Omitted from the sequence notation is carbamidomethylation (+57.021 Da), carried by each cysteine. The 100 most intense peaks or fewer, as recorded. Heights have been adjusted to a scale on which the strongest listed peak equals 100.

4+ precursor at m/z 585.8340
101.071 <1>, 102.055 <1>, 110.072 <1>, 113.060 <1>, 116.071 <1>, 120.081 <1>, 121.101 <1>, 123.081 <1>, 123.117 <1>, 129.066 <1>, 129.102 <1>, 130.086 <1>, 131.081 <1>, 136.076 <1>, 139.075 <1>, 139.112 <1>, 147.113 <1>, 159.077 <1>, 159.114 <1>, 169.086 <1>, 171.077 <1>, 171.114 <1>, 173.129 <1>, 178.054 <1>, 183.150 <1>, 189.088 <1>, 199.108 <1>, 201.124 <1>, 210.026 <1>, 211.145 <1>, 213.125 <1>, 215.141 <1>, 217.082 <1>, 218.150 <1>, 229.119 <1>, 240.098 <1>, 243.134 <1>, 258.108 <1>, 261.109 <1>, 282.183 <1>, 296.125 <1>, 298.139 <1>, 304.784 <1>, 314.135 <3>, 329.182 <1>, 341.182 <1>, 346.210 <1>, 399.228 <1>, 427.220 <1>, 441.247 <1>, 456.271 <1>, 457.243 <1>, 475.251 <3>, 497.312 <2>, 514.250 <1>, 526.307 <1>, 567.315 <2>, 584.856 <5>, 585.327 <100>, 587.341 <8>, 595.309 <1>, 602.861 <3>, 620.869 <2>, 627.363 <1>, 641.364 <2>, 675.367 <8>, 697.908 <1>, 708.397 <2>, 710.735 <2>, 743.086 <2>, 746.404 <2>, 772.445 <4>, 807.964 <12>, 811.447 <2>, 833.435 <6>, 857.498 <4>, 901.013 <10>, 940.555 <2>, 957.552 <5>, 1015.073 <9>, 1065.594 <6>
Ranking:
  LPTDLSVAKARELLSASLEQAK (prob. 99%)
Mods: none | Intensity explained: 41% | Bond coverage: 18 of 21 | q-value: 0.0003
Identified fragments: 147.113 = y1, 218.150 = y2, 346.210 = y3, 475.251 = y4, 675.367 = y6, 746.404 = y7, 833.435 = y8, 708.397 = y13++, 772.445 = y14++, 807.964 = y15++, 857.498 = y16++, 901.013 = y17++, 957.552 = y18++, 1015.073 = y19++, 1065.594 = y20++, 710.735 = y20+++, 743.086 = y21+++, 211.145 = b2, 427.220 = b4, 641.364 = b12++, 697.908 = b13++, 129.102 = y1-H2O, 130.086 = y1-NH3, 201.124 = y2-NH3, 329.182 = y3-NH3, 457.243 = y4-H2O, 183.150 = a2, 131.081 = int. SA-CO, 159.077 = int. SA, 171.114 = int. VA, 189.088 = int. TD-CO, 199.108 = int. PT, 215.141 = int. EL-CO, 217.082 = int. TD, 229.119 = int. DL, 240.098 = int. EQ-H2O, 243.134 = int. EL, 258.108 = int. EQ, 296.125 = int. PTD-H2O, 314.135 = int. PTD, 514.250 = int. PTDLS, 101.071 = Imm-Q, 102.055 = Imm-E

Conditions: The biological source of the sample is Chlamydomonas reinhardtii. Sample details: material: isolated lipid droplets; treatment: nitrogen starvation; genotype: abhd1-2 knockout. Protein cleavage by trypsin. Data acquired on Q Exactive HF.